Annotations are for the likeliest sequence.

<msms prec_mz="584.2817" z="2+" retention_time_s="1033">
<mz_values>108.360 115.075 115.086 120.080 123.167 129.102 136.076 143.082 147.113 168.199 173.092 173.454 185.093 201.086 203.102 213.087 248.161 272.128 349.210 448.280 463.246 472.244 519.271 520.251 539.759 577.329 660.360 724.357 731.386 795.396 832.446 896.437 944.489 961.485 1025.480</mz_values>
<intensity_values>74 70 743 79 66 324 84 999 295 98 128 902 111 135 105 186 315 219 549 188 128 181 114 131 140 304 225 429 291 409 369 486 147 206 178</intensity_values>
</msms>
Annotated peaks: b2 = 143.082, a2 = 115.086, y3 = 349.210, y8 = 896.437, y6 = 724.357, y7 = 795.396, y8-CH4SO = 832.446, y1-H2O = 129.102, y2 = 248.161, y5 = 577.329, y1 = 147.113, y6-CH4SO = 660.360, b3 = 272.128, y9-CH4SO = 961.485, y4 = 448.280, y9 = 1025.480, y10-H2O++ = 539.759, int AE = 201.086, int TA = 173.092, int TT-H2O = 185.093, int TT = 203.102
Ranking:
1) AAETAM[+15.9949]EVTTK (confident, 99%)
Mods: oxidation on M6; Precursor mass error: -0.0 ppm; Matched intensity: 73%; Backbone bonds with an ion: 9 of 10; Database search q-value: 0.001; Protein match: Acyl-CoA dehydrogenase, C-terminal domain protein (bcd2, D5RDU9); Protein's organism: Fusobacterium nucleatum; Peptide ends: one end was not made by the enzyme; Residues whose order the peaks leave open: none

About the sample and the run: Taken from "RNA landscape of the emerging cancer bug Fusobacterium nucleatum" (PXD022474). The sample was obtained from Fusobacterium nucleatum subsp. nucleatum ATCC 23726. The study maps the RNA landscape of Fusobacterium nucleatum and tests the regulatory sRNA FoxI by proteomics. Total protein or outer membrane fractions were analysed from bacteria carrying an empty vector, a FoxI overexpression plasmid, or a plasmid expressing the mutant FoxI-3C, with a gel region of interest analysed. Sample details: strain: ATCC 23726. Protein digestion was performed with trypsin. Fragmentation by HCD; spectra measured on Orbitrap Fusion.